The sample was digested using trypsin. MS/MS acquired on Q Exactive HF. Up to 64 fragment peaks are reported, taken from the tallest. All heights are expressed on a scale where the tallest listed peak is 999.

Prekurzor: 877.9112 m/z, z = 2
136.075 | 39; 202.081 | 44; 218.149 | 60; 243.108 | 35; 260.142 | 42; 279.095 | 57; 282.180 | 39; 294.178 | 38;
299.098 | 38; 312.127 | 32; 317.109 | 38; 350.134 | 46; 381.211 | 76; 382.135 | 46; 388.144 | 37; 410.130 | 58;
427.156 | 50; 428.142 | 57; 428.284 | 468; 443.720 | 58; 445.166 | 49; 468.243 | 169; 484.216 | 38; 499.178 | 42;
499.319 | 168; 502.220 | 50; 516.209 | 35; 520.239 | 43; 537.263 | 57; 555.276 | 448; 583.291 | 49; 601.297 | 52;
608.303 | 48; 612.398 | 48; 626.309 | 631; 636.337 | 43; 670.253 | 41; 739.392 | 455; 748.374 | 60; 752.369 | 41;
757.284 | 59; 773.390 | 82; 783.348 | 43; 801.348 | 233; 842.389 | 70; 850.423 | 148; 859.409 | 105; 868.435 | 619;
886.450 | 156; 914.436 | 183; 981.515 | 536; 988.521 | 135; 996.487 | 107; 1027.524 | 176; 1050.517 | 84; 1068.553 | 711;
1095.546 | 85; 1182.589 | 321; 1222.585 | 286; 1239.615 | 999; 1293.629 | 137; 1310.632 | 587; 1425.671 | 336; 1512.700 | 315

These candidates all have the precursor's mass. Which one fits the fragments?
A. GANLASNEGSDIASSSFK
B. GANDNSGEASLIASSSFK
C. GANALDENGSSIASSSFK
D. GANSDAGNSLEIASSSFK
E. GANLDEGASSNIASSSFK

Best fit: D
In terms of matched b and y ions, the counts are 8 for A, 8 for B, 8 for C, 16 for D and 9 for E.

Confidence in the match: 99%
Peak labels: 202.08 = internal NS, 243.11 = b3, 294.18 = y2, 299.10 = internal NSD-H2O, 312.13 = b4-H2O, 317.11 = internal NSD, 381.21 = y3, 388.14 = internal ANSD, 427.16 = b5-H2O, 428.14 = b5-NH3, 445.17 = b5, 468.24 = y4, 499.18 = b6-NH3, 516.21 = b6, 537.26 = y5-H2O, 555.28 = y5, 583.29 = y11-NH3²⁺, 608.30 = y6-H2O, 626.31 = y6, 739.39 = y7, 757.28 = b9-NH3, 850.42 = y8-H2O, 868.44 = y8, 981.52 = y9, 1068.55 = y10, 1182.59 = y11, 1222.59 = y12-NH3, 1239.62 = y12, 1293.63 = y13-NH3, 1310.63 = y13, 1425.67 = y14, 1512.70 = y15